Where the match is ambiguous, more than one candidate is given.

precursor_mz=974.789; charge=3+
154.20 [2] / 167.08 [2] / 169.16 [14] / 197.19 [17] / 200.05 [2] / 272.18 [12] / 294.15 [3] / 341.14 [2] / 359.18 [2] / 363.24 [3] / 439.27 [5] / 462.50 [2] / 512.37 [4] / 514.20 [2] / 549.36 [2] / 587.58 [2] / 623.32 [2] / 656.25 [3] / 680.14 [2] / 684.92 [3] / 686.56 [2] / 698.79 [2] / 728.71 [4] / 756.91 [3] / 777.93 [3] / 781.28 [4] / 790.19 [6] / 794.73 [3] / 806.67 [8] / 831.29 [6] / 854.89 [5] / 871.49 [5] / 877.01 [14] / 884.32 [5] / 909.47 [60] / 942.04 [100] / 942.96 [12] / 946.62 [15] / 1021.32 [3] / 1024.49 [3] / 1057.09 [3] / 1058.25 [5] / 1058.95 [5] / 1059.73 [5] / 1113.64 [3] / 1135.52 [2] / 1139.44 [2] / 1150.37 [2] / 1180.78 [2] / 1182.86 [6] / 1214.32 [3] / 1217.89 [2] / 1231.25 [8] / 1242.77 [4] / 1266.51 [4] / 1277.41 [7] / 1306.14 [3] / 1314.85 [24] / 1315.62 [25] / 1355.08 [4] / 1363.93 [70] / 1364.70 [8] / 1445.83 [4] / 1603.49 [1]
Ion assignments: 169.16: a2, 197.19: b2, 272.18: y2, 294.15: b3, 341.14: y3-H3PO4, 439.27: y3, 777.93: b15++, 806.67: b16++, 854.89: b17++, 871.49: b9, 877.01: y26-H3PO4+++ or y25+++, 909.47: y26+++ or y27-H3PO4+++, 1113.64: y10, 1214.32: y11, 1231.25: y23++, 1242.77: b25++, 1277.41: b26-H3PO4++, 1306.14: y25-H2O++, 1314.85: y26-H3PO4++, 1363.93: y26++
Peptide matches:
- VPPPAPPSKPKEAEEGPTGASESQDS[+79.9663]PR: 45%
- VPPPAPPSKPKEAEEGPTGASES[+79.9663]QDSPR: 30%
- VPPPAPPSKPKEAEEGPTGAS[+79.9663]ESQDSPR: 15%
Protein: SH3 and PX domain-containing protein 2A (SH3PXD2A, Q5TCZ1); Precursor neutral mass: 2921.345 Da

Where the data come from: The origin of the sample is Homo sapiens. Proteins were proteolysed with trypsin. Precursors were fragmented using HCD; instrument: Orbitrap Fusion. Expect fragment mass errors of up to 0.5 m/z.